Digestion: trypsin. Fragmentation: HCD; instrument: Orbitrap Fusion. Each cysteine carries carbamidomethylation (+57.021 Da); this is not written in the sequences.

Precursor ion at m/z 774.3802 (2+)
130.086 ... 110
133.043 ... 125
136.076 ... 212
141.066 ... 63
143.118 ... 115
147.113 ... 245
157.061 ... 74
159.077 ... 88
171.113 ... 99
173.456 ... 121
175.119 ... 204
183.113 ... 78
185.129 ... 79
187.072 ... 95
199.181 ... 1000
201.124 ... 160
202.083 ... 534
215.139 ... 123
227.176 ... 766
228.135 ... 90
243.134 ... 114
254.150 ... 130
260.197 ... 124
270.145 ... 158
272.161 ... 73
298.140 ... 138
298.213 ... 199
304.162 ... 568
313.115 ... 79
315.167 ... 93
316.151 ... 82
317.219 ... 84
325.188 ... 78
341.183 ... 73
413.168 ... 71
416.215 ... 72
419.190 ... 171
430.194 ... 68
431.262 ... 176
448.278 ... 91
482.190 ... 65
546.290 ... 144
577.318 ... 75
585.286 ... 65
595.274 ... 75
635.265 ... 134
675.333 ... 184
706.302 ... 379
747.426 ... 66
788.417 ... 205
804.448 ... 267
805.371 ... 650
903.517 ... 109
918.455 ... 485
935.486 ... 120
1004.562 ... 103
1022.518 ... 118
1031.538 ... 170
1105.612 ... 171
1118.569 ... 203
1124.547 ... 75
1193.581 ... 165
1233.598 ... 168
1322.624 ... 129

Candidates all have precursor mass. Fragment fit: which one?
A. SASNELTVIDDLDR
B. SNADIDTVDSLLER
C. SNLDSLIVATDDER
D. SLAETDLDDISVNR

Pick C, SNLDSLIVATDDER. Looking at matched b and y ions, we get 2 for A, 3 for B, 13 for C and 3 for D.

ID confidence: 99%
What each peak is: 175.119 = y1 | 202.083 = b2 | 254.150 = int(VAT-H2O) | 272.161 = int(VAT) | 298.140 = b3-NH3 | 304.162 = y2 | 315.167 = b3 | 316.151 = int(LDS) | 413.168 = b4-NH3 | 419.190 = y3 | 430.194 = b4 | 635.265 = y5 | 706.302 = y6 | 805.371 = y7 | 918.455 = y8 | 1031.538 = y9 | 1118.569 = y10 | 1233.598 = y11